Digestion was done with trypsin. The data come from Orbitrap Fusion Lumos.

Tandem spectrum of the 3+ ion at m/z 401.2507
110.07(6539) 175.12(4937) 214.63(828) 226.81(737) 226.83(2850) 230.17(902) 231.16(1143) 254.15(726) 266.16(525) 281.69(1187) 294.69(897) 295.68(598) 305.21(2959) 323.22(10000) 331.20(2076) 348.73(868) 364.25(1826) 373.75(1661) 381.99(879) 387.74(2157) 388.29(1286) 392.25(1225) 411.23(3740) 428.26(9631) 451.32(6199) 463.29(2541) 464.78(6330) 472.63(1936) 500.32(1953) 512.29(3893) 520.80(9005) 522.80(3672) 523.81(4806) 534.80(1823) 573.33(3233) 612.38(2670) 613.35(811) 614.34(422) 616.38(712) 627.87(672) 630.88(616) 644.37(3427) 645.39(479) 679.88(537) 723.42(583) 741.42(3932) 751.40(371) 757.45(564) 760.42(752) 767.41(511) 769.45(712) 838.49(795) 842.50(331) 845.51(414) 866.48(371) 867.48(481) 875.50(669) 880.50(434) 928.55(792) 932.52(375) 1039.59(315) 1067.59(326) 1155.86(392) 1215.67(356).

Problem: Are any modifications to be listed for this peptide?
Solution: Yes, the peptide bears a TMTpro tag on the N-terminus.

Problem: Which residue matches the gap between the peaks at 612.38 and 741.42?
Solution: A difference of 129.04 is observed; it matches glutamate (E), residue mass 129.04.

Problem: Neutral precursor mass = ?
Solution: That works out to 1200.730 Da: (m/z − 1.00728) × 3.

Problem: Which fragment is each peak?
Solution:
mz,ion
175.12,y1
428.26,y4
214.63,y4²⁺
612.38,y6
741.42,y7
231.16,b1²⁺
295.68,b2²⁺
331.20,b3²⁺
387.74,b4²⁺
928.55,b6
464.78,b6²⁺
411.23,y4-NH3
723.42,y7-H2O
573.33,b2-NH3
644.37,b3-NH3
757.45,b4-NH3
254.15,PGV internal
305.21,intact tag

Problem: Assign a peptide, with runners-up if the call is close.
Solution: (tmtpro)-REAIPGVR (confidence 0.98)

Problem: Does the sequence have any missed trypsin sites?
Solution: 1, after R1.

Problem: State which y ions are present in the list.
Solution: y1, y4, y6 and y7.

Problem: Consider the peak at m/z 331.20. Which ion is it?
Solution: m/z 331.20 represents b3²⁺, namely the first 3 residues (REA), charge 2+.